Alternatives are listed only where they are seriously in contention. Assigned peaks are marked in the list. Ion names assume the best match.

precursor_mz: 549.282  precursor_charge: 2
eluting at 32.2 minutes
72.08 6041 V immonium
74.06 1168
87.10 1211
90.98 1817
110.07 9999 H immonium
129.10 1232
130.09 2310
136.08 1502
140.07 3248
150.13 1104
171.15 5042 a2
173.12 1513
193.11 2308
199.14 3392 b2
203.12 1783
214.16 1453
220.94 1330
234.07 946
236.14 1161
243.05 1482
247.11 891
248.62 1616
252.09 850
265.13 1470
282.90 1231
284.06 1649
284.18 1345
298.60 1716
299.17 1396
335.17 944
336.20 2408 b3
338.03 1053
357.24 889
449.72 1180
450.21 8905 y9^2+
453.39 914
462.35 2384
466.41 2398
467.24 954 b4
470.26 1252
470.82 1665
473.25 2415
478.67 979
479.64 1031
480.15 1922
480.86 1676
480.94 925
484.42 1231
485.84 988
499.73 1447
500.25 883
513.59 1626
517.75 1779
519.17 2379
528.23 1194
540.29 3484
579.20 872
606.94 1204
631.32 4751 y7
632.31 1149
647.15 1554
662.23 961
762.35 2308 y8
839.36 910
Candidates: {"VVHMGVGEGGR": "30%"}
Precursor neutral mass: 1096.549 Da

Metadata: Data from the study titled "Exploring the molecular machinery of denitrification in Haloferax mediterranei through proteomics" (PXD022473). Source organism: Haloferax mediterranei ATCC 33500. Sample conditions: strain: R-4 (ATCC 33500); material: membrane fraction (detergent micelles); genotype: wild type; treatment: anaerobic with 50 mM nitrate (denitrifying); time: 6 days anaerobic incubation; medium: 20% salt water with 0.5% yeast extract; extract: Triton X-100 solubilised membrane proteins; method: reversed-phase peptide LC, positive ESI QTOF, Auto MS/MS. Digestion of the proteins employed trypsin. Fragmentation was done with CID.